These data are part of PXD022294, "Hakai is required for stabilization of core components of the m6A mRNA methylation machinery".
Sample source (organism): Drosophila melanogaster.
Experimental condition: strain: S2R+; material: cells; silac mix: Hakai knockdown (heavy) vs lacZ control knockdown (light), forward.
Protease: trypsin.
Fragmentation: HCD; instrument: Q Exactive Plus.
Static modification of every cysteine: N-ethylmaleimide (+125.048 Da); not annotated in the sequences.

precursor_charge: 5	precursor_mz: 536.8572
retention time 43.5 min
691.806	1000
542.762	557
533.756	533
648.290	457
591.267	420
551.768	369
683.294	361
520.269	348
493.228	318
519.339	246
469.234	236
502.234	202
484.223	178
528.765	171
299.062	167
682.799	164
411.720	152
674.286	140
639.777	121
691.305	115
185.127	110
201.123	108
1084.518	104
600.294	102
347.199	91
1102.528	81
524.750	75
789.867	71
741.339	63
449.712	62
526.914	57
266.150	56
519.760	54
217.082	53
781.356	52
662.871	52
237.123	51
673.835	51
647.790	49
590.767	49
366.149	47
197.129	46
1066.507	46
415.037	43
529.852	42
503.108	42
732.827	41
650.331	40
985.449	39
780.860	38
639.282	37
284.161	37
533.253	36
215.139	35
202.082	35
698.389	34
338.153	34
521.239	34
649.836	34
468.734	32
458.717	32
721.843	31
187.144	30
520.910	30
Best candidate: EVGNHLHESVPVSNDEDENR(+10)VER(+10)
How sure: secure
Modified residues: a heavy SILAC label on R20 and a heavy SILAC label on R23
Molecular formula: C96[13C]12H170N28[15N]8O43
Theoretical neutral mass: 2679.2388 Da
Share of listed intensity explained: 75%
Species: Drosophila melanogaster
Order not fixed by the main ion series: E1-L6, H7-E8, N19-E22
Interpreted peaks: y1 185.127, internal VP 197.129, a2 201.123, internal SN 202.082, internal ES 217.082, internal SVP-H2O 266.150, internal SVP 284.161, y5++ 347.199, y6++ 411.720, b8-H2O++ 449.712, b8++ 458.717, y7++ 469.234, b9-H2O++ 493.228, b9++ 502.234, y8-H2O++ 524.750, y13+++ 526.914, p-H2O^5 533.253, y8++ 533.756, b10-H2O++ 542.762, b10++ 551.768, y9++ 591.267, b11++ 600.294, y10-H2O++ 639.282, y10-NH3++ 639.777, y10++ 648.290, b6 650.331, y11-H2O++ 682.799, y11-NH3++ 683.294, y11++ 691.806, y12-NH3++ 732.827, y12++ 741.339, y13-H2O++ 780.860, y13-NH3++ 781.356, y13++ 789.867, b9-H2O 985.449, y8 1066.507, b10-H2O 1084.518, b10 1102.528